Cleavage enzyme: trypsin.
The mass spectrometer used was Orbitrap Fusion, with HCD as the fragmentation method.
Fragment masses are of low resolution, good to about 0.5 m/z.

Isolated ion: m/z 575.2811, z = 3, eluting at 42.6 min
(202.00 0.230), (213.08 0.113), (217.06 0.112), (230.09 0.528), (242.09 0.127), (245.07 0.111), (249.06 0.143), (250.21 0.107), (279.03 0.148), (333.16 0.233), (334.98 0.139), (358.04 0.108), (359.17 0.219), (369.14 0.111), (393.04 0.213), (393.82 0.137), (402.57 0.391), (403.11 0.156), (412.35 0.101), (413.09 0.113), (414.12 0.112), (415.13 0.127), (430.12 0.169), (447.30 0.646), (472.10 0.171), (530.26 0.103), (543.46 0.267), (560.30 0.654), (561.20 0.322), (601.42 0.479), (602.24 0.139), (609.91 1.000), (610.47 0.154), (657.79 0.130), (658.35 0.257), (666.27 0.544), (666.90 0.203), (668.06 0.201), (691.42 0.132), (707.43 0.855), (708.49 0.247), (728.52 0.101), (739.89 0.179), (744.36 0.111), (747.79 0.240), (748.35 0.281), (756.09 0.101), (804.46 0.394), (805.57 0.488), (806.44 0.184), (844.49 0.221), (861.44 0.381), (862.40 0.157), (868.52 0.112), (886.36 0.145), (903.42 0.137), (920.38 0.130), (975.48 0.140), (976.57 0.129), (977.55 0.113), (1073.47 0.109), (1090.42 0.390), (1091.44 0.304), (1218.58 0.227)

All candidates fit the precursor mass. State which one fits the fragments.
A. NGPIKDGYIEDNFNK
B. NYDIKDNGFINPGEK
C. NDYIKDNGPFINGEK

(C)

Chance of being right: 0.99
Fragment matches: a2 = 202.00, b2-NH3 = 213.08, b2 = 230.09, y3 = 333.16, b3 = 393.04, y7^2 = 402.57, y4 = 447.30, y5 = 560.30, y5 iso1 = 561.20, y11^2 = 609.91, y12^2 = 666.27, y6 = 707.43, y6 iso1 = 708.49, y13^2 = 748.35, y7 = 804.46, y14^2 = 805.57, y8 = 861.44, y8 iso1 = 862.40, b8 = 920.38, y9 = 975.48, y10-NH3 = 1073.47, y10 = 1090.42, y10 iso1 = 1091.44, y11 = 1218.58